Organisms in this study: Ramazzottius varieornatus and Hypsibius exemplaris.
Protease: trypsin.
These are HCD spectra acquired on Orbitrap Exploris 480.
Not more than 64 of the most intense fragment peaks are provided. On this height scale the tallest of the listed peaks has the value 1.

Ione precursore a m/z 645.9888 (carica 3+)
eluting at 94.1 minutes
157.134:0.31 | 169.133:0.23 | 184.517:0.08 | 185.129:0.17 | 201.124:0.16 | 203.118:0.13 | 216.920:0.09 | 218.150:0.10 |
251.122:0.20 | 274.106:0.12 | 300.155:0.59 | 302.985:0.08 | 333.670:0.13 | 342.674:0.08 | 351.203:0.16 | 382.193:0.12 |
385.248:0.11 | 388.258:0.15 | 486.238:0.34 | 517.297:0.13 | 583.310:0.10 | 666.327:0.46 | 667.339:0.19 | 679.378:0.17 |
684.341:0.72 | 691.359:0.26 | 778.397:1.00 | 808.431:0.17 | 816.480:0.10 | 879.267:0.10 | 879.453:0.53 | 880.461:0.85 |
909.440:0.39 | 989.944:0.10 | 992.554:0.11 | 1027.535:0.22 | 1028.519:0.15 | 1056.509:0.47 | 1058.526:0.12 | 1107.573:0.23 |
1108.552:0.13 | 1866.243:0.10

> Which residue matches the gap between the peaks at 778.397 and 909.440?
The gap is 131.043, which matches methionine (M), residue mass 131.040.

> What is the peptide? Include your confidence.
M(ox)PQLPTPVFMSSSEGLAK, confident, 98%

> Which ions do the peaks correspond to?
y2 (218.150); y4 (388.258); y5 (517.297); y7 (691.359); y8 (778.397); y9 (909.440); y10 (1056.509); b4 (486.238); b6 (684.341); b8 (880.461); b9 (1027.535); y2-NH3 (201.124); b6-H2O (666.327); internal LA-CO (157.134); internal LA (185.129); internal SEG (274.106); internal EGL (300.155)

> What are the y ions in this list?
y2, y4, y5, y7, y8, y9 and y10.

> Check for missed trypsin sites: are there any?
Zero missed sites.